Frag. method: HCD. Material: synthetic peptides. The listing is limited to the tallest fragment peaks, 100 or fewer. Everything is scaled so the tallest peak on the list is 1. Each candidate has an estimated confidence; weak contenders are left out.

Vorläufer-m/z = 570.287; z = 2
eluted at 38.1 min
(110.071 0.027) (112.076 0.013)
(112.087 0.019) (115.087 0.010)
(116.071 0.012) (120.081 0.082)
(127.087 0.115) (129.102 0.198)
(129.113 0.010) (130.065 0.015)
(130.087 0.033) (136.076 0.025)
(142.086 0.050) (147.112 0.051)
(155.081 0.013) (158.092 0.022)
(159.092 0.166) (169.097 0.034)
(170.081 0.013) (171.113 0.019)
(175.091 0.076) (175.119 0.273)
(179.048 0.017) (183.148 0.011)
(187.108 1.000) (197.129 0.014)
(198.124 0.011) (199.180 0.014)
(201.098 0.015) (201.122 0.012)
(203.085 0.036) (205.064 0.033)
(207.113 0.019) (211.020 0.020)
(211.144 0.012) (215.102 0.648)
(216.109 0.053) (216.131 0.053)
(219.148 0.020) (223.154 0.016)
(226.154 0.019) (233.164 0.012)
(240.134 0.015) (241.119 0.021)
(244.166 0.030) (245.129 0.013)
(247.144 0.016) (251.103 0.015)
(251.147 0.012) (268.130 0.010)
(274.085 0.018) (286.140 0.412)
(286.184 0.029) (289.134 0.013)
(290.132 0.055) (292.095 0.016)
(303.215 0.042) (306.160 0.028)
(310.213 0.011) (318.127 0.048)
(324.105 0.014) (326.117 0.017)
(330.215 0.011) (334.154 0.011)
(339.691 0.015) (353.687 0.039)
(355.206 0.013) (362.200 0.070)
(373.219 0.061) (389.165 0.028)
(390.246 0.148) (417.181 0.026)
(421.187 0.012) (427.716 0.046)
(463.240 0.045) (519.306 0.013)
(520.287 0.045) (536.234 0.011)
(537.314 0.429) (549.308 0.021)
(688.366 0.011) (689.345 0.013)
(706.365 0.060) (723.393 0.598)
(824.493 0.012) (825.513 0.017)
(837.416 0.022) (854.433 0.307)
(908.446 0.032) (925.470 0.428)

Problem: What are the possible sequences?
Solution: DVAMWFSKR
Chance of being right: 0.99

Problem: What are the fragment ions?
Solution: y1 at 175.119, y2 at 303.215, y3 at 390.246, y4 at 537.314, y5 at 723.393, y5 2+ at 362.200, y6 at 854.433, y6 2+ at 427.716, y7 at 925.470, y7 2+ at 463.240, b2 at 215.102, b3 at 286.140, b4 at 417.181, y1-NH3 at 158.092, y2-NH3 at 286.184, y3-NH3 at 373.219, y4-H2O at 519.306, y4-NH3 at 520.287, y5-NH3 at 706.365, y5-NH3 2+ at 353.687, y7-NH3 at 908.446, b3-H2O at 268.130, a2 at 187.108, int(VA) at 171.113, int(AM-CO) at 175.091, int(AM) at 203.085, int(MW-CO) at 290.132, int(WF-CO) at 306.160, int(MW) at 318.127, int(WF) at 334.154, int(AMW) at 389.165, int(WFS) at 421.187, int(AMWF) at 536.234, immonium R-NH3 at 112.087, immonium F at 120.081, immonium R at 129.113, immonium W at 159.092

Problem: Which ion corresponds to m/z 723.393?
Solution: m/z 723.393 is y5: the last 5 residues (WFSKR), charge 1+.